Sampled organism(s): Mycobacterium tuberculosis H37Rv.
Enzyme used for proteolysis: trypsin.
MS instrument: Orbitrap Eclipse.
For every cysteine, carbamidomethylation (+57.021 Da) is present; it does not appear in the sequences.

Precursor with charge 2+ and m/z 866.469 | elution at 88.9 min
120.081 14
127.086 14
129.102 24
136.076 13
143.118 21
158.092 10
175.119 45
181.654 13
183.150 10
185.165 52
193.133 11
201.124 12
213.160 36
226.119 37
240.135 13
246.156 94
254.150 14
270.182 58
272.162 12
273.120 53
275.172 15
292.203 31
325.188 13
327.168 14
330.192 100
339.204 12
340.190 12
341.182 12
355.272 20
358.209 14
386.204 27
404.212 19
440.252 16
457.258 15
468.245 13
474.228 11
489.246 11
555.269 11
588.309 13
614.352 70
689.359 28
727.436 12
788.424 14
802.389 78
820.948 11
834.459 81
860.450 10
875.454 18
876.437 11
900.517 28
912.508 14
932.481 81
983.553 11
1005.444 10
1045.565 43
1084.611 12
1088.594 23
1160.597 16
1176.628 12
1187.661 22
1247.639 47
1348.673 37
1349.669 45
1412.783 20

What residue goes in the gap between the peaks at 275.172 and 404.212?
The spacing of 129.040 matches glutamate (E), whose residue mass is 129.043.

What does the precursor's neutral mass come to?
M = (m/z − 1.00728) × 2 = 1730.923 Da.

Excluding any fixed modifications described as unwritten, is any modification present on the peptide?
No, none.

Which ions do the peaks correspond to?
275.172 -> y3; 404.212 -> y4; 614.352 -> y6; 727.436 -> y7; 912.508 -> y9; 983.553 -> y10; 273.120 -> b3; 386.204 -> b4; 129.102 -> y1-H2O; 468.245 -> b5-NH3; 358.209 -> a4; 136.076 -> immonium Y

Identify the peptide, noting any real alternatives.
TGNLVYTAGQLPLEAGK
Posterior probability: 99%
Close rivals: n/a
Probable co-eluting peptide: LVGITSDIGSVTVAGDAR, charge 2, m/z 865.97; its peaks: 175.119 -> y1; 213.160 -> b2; 246.156 -> y2; 270.182 -> b3; 489.246 -> y5; 588.309 -> y6; 689.359 -> y7; 788.424 -> y8; 875.454 -> y9; 932.481 -> y10; 1045.565 -> y11; 1160.597 -> y12; 1348.673 -> y14